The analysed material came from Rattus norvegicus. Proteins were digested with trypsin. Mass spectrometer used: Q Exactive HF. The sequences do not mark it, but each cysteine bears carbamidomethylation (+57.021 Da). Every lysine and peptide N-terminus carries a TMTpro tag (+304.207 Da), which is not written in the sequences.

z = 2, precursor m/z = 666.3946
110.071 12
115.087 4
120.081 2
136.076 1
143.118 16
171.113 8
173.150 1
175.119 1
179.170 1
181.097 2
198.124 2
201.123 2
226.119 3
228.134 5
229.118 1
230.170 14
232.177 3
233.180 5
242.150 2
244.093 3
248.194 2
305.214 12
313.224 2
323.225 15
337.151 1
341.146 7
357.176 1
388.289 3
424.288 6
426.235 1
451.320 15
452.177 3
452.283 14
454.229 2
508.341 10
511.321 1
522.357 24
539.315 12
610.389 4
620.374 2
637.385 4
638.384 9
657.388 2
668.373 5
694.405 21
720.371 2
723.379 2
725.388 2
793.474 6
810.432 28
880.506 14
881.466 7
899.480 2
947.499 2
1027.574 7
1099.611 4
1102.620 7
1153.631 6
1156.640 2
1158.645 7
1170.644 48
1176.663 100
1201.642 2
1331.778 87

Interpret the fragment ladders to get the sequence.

In neutral form, the 2+ precursor at m/z 666.3946 has a mass of 1330.775 Da.

y ions in order from the C-terminus, measured from water plus a proton (19.018):
y1 451.320: +432.302 = K(+304.21)
y2 522.357: +71.037 = A
y3 637.385: +115.028 = D
y4 694.405: +57.020 = G
y5 793.474: +99.069 = V
y6 880.506: +87.032 = S
MH+ exceeds the last y ion by 451.28, corresponding to F with the terminal +304.21

Take a proton (1.007) as the start and read the b series from the N-terminus:
b1 452.283: +451.276 = F with the terminal +304.21
b2 539.315: +87.032 = S
b3 638.384: +99.069 = V
b5 810.432: +172.048 = a gap consistent with D + G
b6 881.466: +71.034 = A
From the last b ion to the whole peptide (MH+ - H2O): 432.31 = K(+304.21)

The matched peptide reads FSVGDAK and has a calculated mass of 1330.774 Da.

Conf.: 99%
Annotation:
F immonium: 120.081
int GDA: 244.093
tag ion: 305.214
a1: 424.288
y1: 451.320
b1: 452.283
a2: 511.321
y2: 522.357
b2: 539.315
a3: 610.389
b3-18: 620.374
y3: 637.385
b3: 638.384
p-18^2: 657.388
y4: 694.405
y5: 793.474
b5: 810.432
y6: 880.506
b6: 881.466
p: 1331.778